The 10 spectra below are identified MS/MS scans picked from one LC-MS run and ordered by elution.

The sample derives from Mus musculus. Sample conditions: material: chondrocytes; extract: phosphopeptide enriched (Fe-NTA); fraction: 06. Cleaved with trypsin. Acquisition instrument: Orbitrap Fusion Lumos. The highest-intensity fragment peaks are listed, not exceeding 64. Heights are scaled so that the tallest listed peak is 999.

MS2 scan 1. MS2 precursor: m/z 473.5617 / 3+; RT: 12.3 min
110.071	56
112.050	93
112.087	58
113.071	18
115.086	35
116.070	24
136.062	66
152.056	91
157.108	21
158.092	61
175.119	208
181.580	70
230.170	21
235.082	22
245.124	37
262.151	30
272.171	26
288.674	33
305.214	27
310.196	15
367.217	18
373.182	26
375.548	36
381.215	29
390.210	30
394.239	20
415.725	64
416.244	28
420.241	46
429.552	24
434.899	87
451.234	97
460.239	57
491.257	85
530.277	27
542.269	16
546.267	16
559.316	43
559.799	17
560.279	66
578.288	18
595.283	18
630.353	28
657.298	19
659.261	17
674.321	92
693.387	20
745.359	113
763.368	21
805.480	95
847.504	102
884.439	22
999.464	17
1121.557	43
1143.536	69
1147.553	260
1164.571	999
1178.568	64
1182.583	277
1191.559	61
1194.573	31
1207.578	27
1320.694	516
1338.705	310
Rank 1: (tmtpro)-DRANS(ph)TQSR
Estimated probability: 99%
Chemical formula: C46[13C]7H93N18[15N]2O23P
Precursor error: -0.2 ppm
Cleavages seen: 7 of 8
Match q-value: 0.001
Labelled peaks: Imm-R-17 112.087; y1-18 157.108; y1-17 158.092; y1 175.119; y2-17 245.124; y2 262.151; b2(2+) 288.674; cleaved tag 305.214; y3-17 373.182; b4(2+) 381.215; y3 390.210; b5-98(2+) 415.725; b1 420.241; y8-98(2+) 451.234; y4 491.257; b7-98(2+) 530.277; b2-17 559.316; y5-98 560.279; b3-17 630.353; y6-98 674.321; y7-98 745.359

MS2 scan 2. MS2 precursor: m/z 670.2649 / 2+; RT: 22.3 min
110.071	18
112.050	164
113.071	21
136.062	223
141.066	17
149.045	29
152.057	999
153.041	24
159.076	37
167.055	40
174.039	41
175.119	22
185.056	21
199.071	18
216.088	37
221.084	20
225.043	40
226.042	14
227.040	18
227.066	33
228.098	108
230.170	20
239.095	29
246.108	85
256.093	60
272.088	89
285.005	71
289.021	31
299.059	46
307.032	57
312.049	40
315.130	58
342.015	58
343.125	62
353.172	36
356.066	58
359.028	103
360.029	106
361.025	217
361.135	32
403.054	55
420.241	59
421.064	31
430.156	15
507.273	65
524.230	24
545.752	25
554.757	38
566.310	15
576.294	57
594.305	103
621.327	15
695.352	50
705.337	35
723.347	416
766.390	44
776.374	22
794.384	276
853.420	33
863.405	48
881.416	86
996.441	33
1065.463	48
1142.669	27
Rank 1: (tmtpro)-DSSEASDS(ph)AS
Estimated probability: 85%
Other candidates: (tmtpro)-DSSEASDSAS(ph), 15%
The fragments leave the site open.
Chemical formula: C42[13C]7H80N11[15N]2O28P
Precursor error: +0.3 ppm
Cleavages seen: 7 of 9
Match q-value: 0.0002
Taxon: Mus musculus
Labelled peaks, taking the likeliest candidate: y2-18 159.076; y3-98 246.108; y4-98 361.135; b1 420.241; b2 507.273; a3 566.310; b3-18 576.294; b3 594.305; a4 695.352; b4-18 705.337; b4 723.347; a5 766.390; b5-18 776.374; b5 794.384; a6 853.420; b6-18 863.405; b6 881.416; b7 996.441; b8-98 1065.463

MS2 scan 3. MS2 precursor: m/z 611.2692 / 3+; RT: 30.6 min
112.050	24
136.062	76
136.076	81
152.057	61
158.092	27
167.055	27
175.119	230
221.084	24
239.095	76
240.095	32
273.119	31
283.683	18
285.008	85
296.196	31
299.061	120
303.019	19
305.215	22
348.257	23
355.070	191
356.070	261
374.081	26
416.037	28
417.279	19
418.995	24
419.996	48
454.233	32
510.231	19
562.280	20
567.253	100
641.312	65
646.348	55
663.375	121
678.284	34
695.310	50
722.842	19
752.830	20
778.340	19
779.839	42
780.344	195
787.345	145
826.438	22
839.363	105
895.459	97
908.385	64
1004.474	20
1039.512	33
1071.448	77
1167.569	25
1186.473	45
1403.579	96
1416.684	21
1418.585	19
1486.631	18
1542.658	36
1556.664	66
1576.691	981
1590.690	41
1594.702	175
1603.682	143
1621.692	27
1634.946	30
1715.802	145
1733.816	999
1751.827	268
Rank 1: (tmtpro)-SRDYS(ph)GSQGGYDR
Estimated probability: 98%
Chemical formula: C66[13C]7H112N21[15N]2O30P
Precursor error: -0.0 ppm
Cleavages seen: 8 of 12
Taxon: Mus musculus
Labelled peaks: Imm-Y 136.076; y1-17 158.092; y1 175.119; y2-17 273.119; cleaved tag 305.215; y4 510.231; y5 567.253; b10-98(2+) 641.312; b3-17 646.348; b3 663.375; y6-17 678.284; y6 695.310; b11-98(2+) 722.842; b4 826.438; y8 839.363; b5-98 895.459; y9-98 908.385; b7-98 1039.512; y10-98 1071.448; b8-98 1167.569; y11-98 1186.473; b11 1542.658

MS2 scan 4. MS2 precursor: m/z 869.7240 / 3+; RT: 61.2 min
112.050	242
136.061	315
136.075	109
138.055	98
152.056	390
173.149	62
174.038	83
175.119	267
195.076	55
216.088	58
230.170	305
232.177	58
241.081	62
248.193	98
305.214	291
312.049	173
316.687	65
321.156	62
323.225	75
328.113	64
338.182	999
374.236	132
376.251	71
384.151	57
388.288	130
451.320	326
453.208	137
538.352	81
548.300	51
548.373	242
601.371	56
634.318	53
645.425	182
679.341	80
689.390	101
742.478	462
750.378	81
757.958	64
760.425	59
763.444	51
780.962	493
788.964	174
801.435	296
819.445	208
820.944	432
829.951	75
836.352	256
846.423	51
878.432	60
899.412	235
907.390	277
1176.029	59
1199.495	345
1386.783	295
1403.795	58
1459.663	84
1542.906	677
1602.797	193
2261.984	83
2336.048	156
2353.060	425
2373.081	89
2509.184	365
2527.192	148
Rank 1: (tmtpro)-S(ph)MEK(tmtpro)EDYEAPGNDDYR
Estimated probability: 90%
Chemical formula: C95[13C]14H166N23[15N]4O42PS
Precursor error: +0.3 ppm
Cleavages seen: 6 of 15
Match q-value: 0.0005
Taxon: Mus musculus
Labelled peaks: Imm-Y 136.075; y1 175.119; cleaved tag 305.214; y2-17 321.156; y2 338.182; int(PGND) 384.151; y3 453.208; b3-98 634.318; y7 836.352; y8 907.390; y10 1199.495; b8-98 1602.797

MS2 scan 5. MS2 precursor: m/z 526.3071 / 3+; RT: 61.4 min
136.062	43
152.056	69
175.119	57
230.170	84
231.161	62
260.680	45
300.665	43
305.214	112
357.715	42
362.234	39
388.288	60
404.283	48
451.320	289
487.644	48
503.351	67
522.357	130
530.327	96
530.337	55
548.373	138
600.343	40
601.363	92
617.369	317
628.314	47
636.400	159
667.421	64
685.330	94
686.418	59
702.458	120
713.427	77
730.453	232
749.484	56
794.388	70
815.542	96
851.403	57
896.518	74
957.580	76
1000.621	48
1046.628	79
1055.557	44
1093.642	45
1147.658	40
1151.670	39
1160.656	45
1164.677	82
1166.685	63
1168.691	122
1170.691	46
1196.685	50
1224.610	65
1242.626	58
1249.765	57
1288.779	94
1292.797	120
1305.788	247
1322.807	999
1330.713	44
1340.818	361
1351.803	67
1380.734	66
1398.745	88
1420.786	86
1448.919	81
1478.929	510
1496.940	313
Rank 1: (tmtpro)-RS(ph)SLLNAK(tmtpro)
Estimated probability: 85%
Other candidates: (tmtpro)-RSS(ph)LLNAK(tmtpro), 10%
The fragments leave the site open.
Chemical formula: C53[13C]14H120N15[15N]4O21P
Precursor error: -0.0 ppm
Cleavages seen: 6 of 7
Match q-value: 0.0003
Taxon: Mus musculus
Labelled peaks, taking the likeliest candidate: b1(2+) 231.161; cleaved tag 305.214; y1 451.320; y2 522.357; b2-98 530.337; b3-98 617.369; b2 628.314; y3 636.400; b4-98 730.453; y4 749.484; b6-98 957.580; b6 1055.557

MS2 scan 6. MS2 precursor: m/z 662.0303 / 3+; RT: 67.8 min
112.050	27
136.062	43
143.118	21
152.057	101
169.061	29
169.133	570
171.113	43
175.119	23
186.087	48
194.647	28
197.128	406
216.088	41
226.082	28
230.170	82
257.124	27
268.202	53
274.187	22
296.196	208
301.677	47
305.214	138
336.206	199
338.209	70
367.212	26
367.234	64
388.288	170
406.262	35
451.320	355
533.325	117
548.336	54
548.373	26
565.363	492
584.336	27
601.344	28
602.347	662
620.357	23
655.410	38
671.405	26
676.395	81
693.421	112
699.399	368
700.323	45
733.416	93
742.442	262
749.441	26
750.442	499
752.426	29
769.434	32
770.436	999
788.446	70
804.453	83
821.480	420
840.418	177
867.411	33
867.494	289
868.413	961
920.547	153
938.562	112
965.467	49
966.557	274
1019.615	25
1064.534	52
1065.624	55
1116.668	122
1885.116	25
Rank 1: (tmtpro)-EVS(ph)PAPVVAGQNK(tmtpro)
Estimated probability: 99%
Chemical formula: C72[13C]14H145N18[15N]4O28P
Precursor error: +0.2 ppm
Cleavages seen: 10 of 12
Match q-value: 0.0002
Taxon: Mus musculus
Labelled peaks: int(VA-28) 143.118; int(PV-28) 169.133; int(VA) 171.113; int(GQ) 186.087; int(PV) 197.128; int(AGQ) 257.124; int(PVV) 296.196; cleaved tag 305.214; y4-17(2+) 367.212; int(APVV) 367.234; a1 406.262; y1 451.320; b2 533.325; y2-17 548.336; y2 565.363; b3-98 602.347; y3-17 676.395; y3 693.421; b4-98 699.399; b3 700.323; y4-17 733.416; y4 750.442; b5-98 770.436; y5-17 804.453; y5 821.480; a5 840.418; b6-98 867.494; b5 868.413; y6 920.547; b6 965.467; b7-98 966.557; y7 1019.615; b7 1064.534; b8-98 1065.624; y8 1116.668

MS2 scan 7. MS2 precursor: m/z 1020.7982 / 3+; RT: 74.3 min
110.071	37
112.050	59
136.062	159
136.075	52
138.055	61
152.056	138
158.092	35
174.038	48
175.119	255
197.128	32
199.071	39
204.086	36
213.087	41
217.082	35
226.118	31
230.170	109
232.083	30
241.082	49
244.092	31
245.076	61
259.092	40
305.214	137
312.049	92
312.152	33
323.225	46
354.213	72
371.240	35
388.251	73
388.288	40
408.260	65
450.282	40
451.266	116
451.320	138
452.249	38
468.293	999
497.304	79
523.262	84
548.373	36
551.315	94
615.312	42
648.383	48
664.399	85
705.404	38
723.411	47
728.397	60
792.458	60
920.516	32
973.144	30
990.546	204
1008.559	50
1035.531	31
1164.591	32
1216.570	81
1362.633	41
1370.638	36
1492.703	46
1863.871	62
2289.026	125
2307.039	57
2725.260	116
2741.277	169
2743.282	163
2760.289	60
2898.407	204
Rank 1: (tmtpro)-M(ox)YLQQDELEEEEDERGPT(ph)PPVR
Estimated probability: 99%
Chemical formula: C120[13C]7H200N31[15N]2O50PS
Precursor error: -0.9 ppm
Cleavages seen: 6 of 21
Taxon: Mus musculus
Labelled peaks: Imm-Y 136.075; y1-17 158.092; y1 175.119; cleaved tag 305.214; y3-17 354.213; y3 371.240; y4-18 450.282; y4-17 451.266; b1 452.249; y4 468.293; b2-64 551.315; b2 615.312; y6-98 648.383; b3-64 664.399; y7-98 705.404; b3 728.397; b4-64 792.458; b5-64 920.516; y9-98 990.546; b7-64 1164.591; y13-98 1492.703; y16-98 1863.871

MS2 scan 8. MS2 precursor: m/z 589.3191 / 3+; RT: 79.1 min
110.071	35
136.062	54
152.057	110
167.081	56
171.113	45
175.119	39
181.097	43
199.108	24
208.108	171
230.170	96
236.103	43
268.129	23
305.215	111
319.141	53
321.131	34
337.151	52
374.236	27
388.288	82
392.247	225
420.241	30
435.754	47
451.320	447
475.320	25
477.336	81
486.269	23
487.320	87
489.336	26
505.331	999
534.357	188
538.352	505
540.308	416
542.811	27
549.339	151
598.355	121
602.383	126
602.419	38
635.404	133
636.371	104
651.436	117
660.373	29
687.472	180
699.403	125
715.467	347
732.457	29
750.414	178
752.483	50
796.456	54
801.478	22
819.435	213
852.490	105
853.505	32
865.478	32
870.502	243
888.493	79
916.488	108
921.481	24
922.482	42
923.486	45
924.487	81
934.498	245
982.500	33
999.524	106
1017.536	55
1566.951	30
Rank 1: (tmtpro)-MLSNS(ph)PTISK(tmtpro)
Estimated probability: 99%
Chemical formula: C61[13C]14H131N14[15N]4O25PS
Precursor error: +0.7 ppm
Cleavages seen: 7 of 9
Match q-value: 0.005
Taxon: Mus musculus
Labelled peaks: cleaved tag 305.215; y1 451.320; y2 538.352; b2 549.339; b3 636.371; y3 651.436; b4 750.414; y4 752.483; b5-98 819.435; b6-98 916.488; b7-98 1017.536

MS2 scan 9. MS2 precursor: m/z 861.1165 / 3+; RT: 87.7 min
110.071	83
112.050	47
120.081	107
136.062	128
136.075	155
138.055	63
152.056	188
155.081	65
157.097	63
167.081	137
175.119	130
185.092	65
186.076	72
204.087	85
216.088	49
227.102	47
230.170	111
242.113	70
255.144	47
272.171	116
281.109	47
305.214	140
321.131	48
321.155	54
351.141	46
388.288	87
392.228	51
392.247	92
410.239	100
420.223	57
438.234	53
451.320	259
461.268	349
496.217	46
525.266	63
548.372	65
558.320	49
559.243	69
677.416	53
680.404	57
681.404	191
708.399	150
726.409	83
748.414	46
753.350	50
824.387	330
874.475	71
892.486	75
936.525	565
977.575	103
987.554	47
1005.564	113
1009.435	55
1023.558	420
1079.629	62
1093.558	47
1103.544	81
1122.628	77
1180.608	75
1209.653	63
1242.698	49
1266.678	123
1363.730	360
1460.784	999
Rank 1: (tmtpro)-SS(ph)PPAPSLPPGSVSPGTPQALPR
Estimated probability: 98%
Chemical formula: C105[13C]7H183N28[15N]2O37P
Precursor error: +0.1 ppm
Cleavages seen: 14 of 22
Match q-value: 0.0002
Taxon: Mus musculus
Labelled peaks: int(PG) 155.081; int(PS-28) 157.097; int(PS-18) 167.081; y1 175.119; int(PS) 185.092; int(PGS) 242.113; y2-17 255.144; y2 272.171; cleaved tag 305.214; b1 392.247; int(PQAL) 410.239; int(PPGSV) 438.234; b2-98 461.268; int(PPGSVS) 525.266; b3-98 558.320; b2 559.243; y6 681.404; b5-98 726.409; b4 753.350; b5 824.387; y9 936.525; y10 1023.558; b8-18 1103.544; y11 1122.628; y12 1209.653; y13 1266.678; y14 1363.730; y15 1460.784

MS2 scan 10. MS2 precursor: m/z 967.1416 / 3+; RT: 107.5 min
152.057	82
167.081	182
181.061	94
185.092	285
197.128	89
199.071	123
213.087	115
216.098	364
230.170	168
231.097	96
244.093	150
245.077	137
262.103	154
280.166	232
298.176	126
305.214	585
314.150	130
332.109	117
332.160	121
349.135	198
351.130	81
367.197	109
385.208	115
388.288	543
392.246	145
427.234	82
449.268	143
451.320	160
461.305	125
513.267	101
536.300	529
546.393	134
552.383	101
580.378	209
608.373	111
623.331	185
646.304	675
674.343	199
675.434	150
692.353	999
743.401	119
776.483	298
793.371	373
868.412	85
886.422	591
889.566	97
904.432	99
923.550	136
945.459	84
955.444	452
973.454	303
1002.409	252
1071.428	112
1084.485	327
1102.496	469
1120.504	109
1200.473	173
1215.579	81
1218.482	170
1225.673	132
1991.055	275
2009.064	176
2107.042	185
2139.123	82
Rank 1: (tmtpro)-SGSSS(ph)PDSEITELK(tmtpro)FPSISQD
Estimated probability: 98%
Chemical formula: C109[13C]14H198N25[15N]4O48P
Precursor error: -0.1 ppm
Cleavages seen: 11 of 20
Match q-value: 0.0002
Taxon: Mus musculus
Labelled peaks: y2-18 244.093; y2-17 245.077; y2 262.103; int(PSI-18) 280.166; int(PSI) 298.176; cleaved tag 305.214; int(FPS-18) 314.150; y3-17 332.109; int(FPS) 332.160; y3 349.135; int(PSIS) 385.208; b1 392.246; b2 449.268; int(PSISQ) 513.267; b3 536.300; b4 623.331; y6 646.304; int(ELK(tmtpro)) 675.434; b5-98 692.353; int(TELK(tmtpro)) 776.483; y7 793.371; b7-98 904.432; b7 1002.409; b8-18 1071.428; b9-98 1120.504; b9-18 1200.473; b9 1218.482; y8 1225.673; b14-98 2009.064; b14 2107.042